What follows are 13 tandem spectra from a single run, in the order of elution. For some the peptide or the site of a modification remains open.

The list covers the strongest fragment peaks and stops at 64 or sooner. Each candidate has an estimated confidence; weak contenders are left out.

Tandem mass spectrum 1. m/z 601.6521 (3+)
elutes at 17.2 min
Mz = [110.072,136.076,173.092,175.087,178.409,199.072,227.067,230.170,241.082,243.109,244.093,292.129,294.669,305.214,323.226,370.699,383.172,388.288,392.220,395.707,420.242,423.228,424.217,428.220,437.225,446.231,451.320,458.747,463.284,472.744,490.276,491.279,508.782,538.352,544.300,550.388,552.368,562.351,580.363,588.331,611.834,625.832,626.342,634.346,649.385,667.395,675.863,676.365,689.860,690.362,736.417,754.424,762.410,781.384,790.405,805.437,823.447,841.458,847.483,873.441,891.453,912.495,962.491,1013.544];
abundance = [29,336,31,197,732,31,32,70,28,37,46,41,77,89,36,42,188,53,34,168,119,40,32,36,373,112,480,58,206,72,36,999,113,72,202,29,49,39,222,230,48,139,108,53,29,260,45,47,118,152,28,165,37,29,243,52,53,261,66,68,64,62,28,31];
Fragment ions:
* 173.092 = TA internal
* 305.214 = whole tag
* 420.242 = b1
* 451.320 = y1
* 463.284 = a2
* 491.279 = b2
* 562.351 = y2-H2O
* 580.363 = y2
* 588.331 = b3
* 649.385 = y3-H2O
* 667.395 = y3
* 736.417 = y4-H2O
* 754.424 = y4
* 762.410 = a4
* 790.405 = b4
* 823.447 = y5-H2O
* 841.458 = y5
* 873.441 = b5-H2O
* 891.453 = b5
* 912.495 = y6
* 962.491 = b6
* 1013.544 = y7
Proposed sequence: [+304.2071]-DAPW[+15.9949]TASSSEK[+304.2071] (90%)
Explained intensity: 47% | Measured neutral mass: 1801.934 Da | Stretches of unproven order: none

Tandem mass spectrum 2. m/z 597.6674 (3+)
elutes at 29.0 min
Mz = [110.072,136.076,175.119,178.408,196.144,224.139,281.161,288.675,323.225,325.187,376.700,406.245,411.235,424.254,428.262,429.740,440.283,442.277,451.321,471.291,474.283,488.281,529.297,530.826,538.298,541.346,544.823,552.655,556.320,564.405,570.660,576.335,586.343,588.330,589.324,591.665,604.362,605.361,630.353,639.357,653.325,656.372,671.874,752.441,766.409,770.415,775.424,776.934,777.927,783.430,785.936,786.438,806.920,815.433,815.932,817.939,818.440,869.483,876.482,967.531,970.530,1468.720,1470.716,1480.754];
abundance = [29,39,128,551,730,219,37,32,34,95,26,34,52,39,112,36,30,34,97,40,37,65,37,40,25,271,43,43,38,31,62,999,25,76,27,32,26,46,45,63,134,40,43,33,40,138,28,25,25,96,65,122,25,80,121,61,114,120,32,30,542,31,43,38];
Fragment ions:
* 175.119 = y1
* 288.675 = b2²⁺
* 424.254 = b5²⁺
* 442.277 = y4
* 488.281 = b6²⁺
* 544.823 = b7²⁺
* 556.320 = y5
* 576.335 = precursor-CH4SO³⁺
* 591.665 = precursor-H2O³⁺
* 630.353 = b3-NH3
* 639.357 = y6-CH4SO
* 752.441 = y7-CH4SO
* 967.531 = y9-CH4SO
Proposed sequence: [+304.2071]-RDALSQLM[+15.9949]NGPIR (80%)
Measured neutral mass: 1789.980 Da

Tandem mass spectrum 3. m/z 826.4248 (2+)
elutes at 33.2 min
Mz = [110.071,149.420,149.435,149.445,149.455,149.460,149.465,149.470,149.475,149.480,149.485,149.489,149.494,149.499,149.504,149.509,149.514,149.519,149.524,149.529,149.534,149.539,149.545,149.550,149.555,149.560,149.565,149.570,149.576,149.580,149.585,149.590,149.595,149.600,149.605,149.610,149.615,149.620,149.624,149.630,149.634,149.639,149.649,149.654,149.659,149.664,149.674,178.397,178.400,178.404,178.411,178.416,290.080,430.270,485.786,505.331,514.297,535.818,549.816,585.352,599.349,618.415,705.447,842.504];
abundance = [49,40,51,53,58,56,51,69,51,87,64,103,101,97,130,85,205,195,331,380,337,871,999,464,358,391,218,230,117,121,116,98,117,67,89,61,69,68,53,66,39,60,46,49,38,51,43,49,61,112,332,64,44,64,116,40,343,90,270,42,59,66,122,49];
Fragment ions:
* 110.071 = imm. H
* 485.786 = b6²⁺
* 505.331 = b2
* 514.297 = b7²⁺
* 549.816 = b8²⁺
* 599.349 = b9²⁺
* 618.415 = b3
* 705.447 = b4
* 842.504 = b5
Proposed sequence: [+304.2071]-TVLSHQGAVC[+57.0215]EF (75%)
Measured neutral mass: 1650.835 Da

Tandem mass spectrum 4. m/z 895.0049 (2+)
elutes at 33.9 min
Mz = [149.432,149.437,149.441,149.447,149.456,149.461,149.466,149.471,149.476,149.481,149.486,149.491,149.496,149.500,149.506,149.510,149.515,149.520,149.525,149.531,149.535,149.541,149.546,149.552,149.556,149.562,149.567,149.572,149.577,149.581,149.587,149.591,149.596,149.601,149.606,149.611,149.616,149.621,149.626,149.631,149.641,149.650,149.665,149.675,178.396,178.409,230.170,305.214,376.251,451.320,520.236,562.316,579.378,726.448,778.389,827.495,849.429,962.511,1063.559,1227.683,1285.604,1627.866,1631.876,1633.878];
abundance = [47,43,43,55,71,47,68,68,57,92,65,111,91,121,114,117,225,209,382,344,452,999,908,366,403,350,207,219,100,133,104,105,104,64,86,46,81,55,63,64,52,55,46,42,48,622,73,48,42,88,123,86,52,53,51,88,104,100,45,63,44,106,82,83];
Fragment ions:
* 305.214 = whole tag
* 376.251 = b1
* 451.320 = y1
* 562.316 = b3
* 579.378 = y2
* 726.448 = y3
* 778.389 = b5
* 827.495 = y4
* 849.429 = b6
* 962.511 = b7
* 1063.559 = b8
* 1227.683 = y8
Proposed sequence: [+304.2071]-AADSEAITFQK[+304.2071] (90%)
Explained intensity: 9% | Measured neutral mass: 1787.995 Da | Stretches of unproven order: A2-D3, S4-E5

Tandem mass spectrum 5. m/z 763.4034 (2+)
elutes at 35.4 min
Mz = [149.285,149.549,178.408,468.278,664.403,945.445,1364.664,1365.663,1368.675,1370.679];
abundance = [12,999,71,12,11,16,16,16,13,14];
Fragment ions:
* 468.278 = b1
* 945.445 = y8
Proposed sequence: [+304.2071]-YLPMAENEVR (60%)
Measured neutral mass: 1524.792 Da

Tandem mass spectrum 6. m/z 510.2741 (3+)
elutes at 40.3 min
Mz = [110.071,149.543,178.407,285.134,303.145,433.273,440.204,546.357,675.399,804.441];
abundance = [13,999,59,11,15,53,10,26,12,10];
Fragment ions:
* 110.071 = imm. H
* 285.134 = y2-H2O
* 303.145 = y2
* 433.273 = b1
* 440.204 = y3
* 546.357 = b2
* 675.399 = b3
* 804.441 = b4
Proposed sequence: [+304.2071]-QIEETLAHFH (90%)
Explained intensity: 12% | Measured neutral mass: 1527.800 Da | Stretches of unproven order: T5-A7, F9-H10

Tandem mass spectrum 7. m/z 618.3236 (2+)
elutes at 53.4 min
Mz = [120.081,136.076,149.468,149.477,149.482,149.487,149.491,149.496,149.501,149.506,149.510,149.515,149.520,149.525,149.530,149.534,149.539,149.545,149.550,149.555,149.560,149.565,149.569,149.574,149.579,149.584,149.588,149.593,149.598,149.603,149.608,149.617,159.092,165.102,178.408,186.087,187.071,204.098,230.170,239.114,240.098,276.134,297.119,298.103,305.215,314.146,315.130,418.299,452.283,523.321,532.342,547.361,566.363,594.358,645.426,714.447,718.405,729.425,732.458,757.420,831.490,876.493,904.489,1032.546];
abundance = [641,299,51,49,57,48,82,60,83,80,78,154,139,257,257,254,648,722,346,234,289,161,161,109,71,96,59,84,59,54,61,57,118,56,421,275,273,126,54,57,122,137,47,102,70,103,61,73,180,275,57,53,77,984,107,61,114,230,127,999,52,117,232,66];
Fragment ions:
* 120.081 = imm. F
* 136.076 = imm. Y
* 186.087 = y2-H2O
* 187.071 = y2-NH3
* 204.098 = y2
* 305.215 = whole tag
* 314.146 = y3-H2O
* 315.130 = y3-NH3
* 452.283 = b1
* 523.321 = b2
* 566.363 = a3
* 594.358 = b3
* 729.425 = a4
* 757.420 = b4
* 876.493 = a5
* 904.489 = b5
* 1032.546 = b6
Proposed sequence: [+304.2071]-FAAYFQQG (99%)
Explained intensity: 43% | Measured neutral mass: 1234.633 Da | Stretches of unproven order: Q7-G8

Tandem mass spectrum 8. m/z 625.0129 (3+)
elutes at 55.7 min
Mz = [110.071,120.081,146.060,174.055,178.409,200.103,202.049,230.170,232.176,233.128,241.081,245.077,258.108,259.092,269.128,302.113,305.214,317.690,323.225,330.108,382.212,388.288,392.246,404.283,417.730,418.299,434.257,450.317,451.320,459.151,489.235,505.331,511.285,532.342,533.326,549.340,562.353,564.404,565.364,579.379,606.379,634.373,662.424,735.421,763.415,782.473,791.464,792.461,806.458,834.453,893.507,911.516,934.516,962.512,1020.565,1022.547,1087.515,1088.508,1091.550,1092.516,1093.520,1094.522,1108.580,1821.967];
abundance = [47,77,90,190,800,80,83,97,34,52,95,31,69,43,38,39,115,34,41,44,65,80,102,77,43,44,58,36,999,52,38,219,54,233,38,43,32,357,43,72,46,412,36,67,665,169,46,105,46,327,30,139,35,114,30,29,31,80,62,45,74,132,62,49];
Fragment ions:
* 200.103 = AQ internal
* 241.081 = EE-H2O internal
* 258.108 = QE internal
* 259.092 = EE internal
* 305.214 = whole tag
* 392.246 = b1
* 451.320 = y1
* 505.331 = b2
* 511.285 = y5-H2O²⁺
* 564.404 = y2
* 606.379 = a3
* 634.373 = b3
* 735.421 = a4
* 763.415 = b4
* 782.473 = y3
* 806.458 = a5
* 834.453 = b5
* 893.507 = y4-H2O
* 911.516 = y4
* 934.516 = a6
* 962.512 = b6
* 1022.547 = y5-NH3
* 1091.550 = b7
Proposed sequence: [+304.2071]-SLEEAQEW[+31.9898]LK[+304.2071] (90%)
Explained intensity: 56% | Measured neutral mass: 1872.017 Da | Stretches of unproven order: none

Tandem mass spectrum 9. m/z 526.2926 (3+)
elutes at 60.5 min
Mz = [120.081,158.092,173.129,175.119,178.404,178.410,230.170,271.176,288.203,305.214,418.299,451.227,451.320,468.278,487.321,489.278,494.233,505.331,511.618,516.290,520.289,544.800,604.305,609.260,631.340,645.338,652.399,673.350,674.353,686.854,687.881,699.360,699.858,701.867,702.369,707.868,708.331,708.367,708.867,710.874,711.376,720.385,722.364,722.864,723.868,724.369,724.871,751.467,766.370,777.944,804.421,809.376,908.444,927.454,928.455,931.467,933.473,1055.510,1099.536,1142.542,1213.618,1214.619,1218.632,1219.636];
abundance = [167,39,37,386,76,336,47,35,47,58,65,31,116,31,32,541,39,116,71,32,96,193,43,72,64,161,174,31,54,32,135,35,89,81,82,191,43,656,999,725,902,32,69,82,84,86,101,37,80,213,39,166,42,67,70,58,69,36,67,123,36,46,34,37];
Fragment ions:
* 120.081 = imm. F
* 158.092 = y1-NH3
* 175.119 = y1
* 271.176 = y2-NH3
* 288.203 = y2
* 305.214 = whole tag
* 418.299 = b1
* 487.321 = b2-H2O
* 489.278 = y4
* 505.331 = b2
* 520.289 = precursor-H2O³⁺
* 609.260 = y5-NH3
* 652.399 = b3
* 708.331 = y6-NH3
* 751.467 = b4
* 809.376 = y7-NH3
* 908.444 = y8-NH3
* 1055.510 = y9-NH3
* 1142.542 = y10-NH3
Proposed sequence: [+304.2071]-LSFVTVDSNLR, carrying a sodium ion in place of a proton (+21.982 Da) at an undetermined site (90%)
Measured neutral mass: 1575.856 Da

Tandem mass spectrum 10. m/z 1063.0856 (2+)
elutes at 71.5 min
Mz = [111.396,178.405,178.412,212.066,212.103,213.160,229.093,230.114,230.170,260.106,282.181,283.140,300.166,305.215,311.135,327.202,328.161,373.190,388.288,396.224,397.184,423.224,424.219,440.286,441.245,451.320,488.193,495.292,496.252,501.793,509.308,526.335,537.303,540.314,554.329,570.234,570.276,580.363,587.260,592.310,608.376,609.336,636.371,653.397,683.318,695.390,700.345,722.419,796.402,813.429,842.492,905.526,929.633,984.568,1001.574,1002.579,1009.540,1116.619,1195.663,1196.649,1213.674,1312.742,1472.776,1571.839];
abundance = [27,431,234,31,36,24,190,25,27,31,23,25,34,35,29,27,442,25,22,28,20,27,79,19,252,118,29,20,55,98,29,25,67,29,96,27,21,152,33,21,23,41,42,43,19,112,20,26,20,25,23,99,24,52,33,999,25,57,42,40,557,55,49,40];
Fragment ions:
* 212.066 = b2-NH3
* 212.103 = PN internal
* 213.160 = VL internal
* 229.093 = b2
* 260.106 = VC[+57.0215] internal
* 300.166 = a3
* 305.215 = whole tag
* 311.135 = b3-NH3
* 327.202 = NVL internal
* 328.161 = b3
* 373.190 = IVC[+57.0215] internal
* 423.224 = PPID internal
* 424.219 = b4-NH3
* 440.286 = NVLI internal
* 441.245 = b4
* 451.320 = y1
* 526.335 = a5
* 537.303 = b5-NH3
* 554.329 = b5
* 580.363 = y2
* 636.371 = b6-NH3
* 653.397 = b6
* 695.390 = y3
* 796.402 = b7-NH3
* 813.429 = b7
* 905.526 = y5
* 984.568 = y6-H2O
* 1002.579 = y6
* 1116.619 = y7
* 1195.663 = y8-H2O
* 1196.649 = y8-NH3
* 1213.674 = y8
* 1312.742 = y9
* 1472.776 = y10
* 1571.839 = y11
Proposed sequence: NNVLIVC[+57.0215]VPNPPIDEK[+304.2071] (99%)
Explained intensity: 73% | Measured neutral mass: 2124.157 Da | Stretches of unproven order: P12-I13

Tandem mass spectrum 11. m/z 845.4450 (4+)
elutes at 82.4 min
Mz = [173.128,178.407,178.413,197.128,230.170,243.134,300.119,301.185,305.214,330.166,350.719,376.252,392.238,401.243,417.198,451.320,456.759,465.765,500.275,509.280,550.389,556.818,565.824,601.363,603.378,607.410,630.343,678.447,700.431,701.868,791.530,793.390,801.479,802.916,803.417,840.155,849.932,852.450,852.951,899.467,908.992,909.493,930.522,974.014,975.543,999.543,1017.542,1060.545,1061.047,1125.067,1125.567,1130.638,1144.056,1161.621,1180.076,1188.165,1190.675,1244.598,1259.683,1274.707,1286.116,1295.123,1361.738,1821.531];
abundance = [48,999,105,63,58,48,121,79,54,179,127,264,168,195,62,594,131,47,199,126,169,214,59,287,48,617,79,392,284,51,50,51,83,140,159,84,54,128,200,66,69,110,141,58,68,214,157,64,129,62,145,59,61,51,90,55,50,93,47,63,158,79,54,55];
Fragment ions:
* 243.134 = IE internal
* 305.214 = whole tag
* 330.166 = VTE internal
* 376.252 = b1
* 417.198 = VTES internal
* 451.320 = y1
* 550.389 = y2
* 601.363 = b3
* 607.410 = y3
* 678.447 = y4
* 700.431 = b4
* 701.868 = y10²⁺
* 791.530 = y5
* 801.479 = b5
* 802.916 = y12²⁺
* 803.417 = y12²⁺ 13C
* 852.450 = y13²⁺
* 852.951 = y13²⁺ 13C
* 908.992 = y14²⁺
* 909.493 = y14²⁺ 13C
* 930.522 = b6
* 999.543 = b7-H2O
* 1060.545 = y17²⁺
* 1061.047 = y17²⁺ 13C
* 1125.067 = y18²⁺
* 1125.567 = y18²⁺ 13C
* 1130.638 = b8
* 1259.683 = b9
Proposed sequence: [+304.2071]-APQVTESIESSELVTTC[+57.0215]QAETLAGVK[+304.2071], carrying a sodium ion in place of a proton (+21.982 Da) at an undetermined site (90%)
Measured neutral mass: 3377.751 Da

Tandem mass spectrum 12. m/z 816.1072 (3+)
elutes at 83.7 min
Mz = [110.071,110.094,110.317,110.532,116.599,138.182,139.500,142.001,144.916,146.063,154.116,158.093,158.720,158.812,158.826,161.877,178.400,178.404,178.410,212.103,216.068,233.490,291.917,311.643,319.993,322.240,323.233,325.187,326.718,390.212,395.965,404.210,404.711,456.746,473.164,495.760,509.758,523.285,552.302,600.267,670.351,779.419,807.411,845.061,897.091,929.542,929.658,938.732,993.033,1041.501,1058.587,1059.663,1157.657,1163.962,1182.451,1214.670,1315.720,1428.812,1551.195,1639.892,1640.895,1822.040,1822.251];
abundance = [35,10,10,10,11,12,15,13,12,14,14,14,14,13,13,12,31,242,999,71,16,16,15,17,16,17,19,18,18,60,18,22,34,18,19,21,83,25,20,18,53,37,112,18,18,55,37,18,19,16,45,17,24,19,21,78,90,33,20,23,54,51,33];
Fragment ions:
* 110.071 = imm. H
* 158.093 = y1-NH3
* 325.187 = PNI internal
* 404.210 = b3²⁺
* 509.758 = b5²⁺
* 523.285 = b1
* 670.351 = b2
* 779.419 = a3
* 807.411 = b3
* 929.542 = y8
* 1058.587 = y9
* 1157.657 = y10
* 1214.670 = y11
* 1315.720 = y12
* 1428.812 = y13
* 1639.892 = y15
Proposed sequence: [+304.2071]-W[+31.9898]FHPNITGVEAENLLLTR (90%)
Explained intensity: 25% | Measured neutral mass: 2445.300 Da | Stretches of unproven order: P4-N5, A11-R18

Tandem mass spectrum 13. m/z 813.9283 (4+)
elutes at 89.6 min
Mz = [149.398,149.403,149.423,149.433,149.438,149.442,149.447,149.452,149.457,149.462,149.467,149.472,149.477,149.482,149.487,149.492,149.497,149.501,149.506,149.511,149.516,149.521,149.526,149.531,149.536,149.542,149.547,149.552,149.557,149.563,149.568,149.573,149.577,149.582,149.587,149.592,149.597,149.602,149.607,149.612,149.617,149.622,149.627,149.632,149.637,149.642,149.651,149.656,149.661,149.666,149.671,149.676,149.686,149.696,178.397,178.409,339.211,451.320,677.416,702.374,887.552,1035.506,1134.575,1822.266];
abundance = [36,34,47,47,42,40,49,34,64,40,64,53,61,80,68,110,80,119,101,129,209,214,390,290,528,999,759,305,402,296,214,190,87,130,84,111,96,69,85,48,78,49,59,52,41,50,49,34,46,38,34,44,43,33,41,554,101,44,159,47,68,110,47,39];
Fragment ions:
* 339.211 = y3²⁺
* 451.320 = y1
* 677.416 = y3
* 702.374 = b5
* 887.552 = y5
* 1035.506 = b8
* 1134.575 = b9
Proposed sequence: [+304.2071]-PAGGDFGEVLNSAANASATTTEPLPEK[+304.2071] (60%)
Measured neutral mass: 3251.684 Da

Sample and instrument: Biological source: Homo sapiens. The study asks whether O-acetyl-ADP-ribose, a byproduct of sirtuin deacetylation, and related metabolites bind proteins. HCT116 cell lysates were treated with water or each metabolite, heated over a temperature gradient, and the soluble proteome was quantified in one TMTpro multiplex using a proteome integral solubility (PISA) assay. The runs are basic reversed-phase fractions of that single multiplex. Sample conditions: strain: HCT116; material: cell lysate; extract: soluble fraction after 48-58 °C heat gradient; multiplexed treatments: water control, O-acetyl-ADP-ribose, ADP-ribose, nicotinamide, NAD, AMP (1 mM each). Cleaved with trypsin. Instrument = Orbitrap Fusion Lumos; fragmentation = HCD.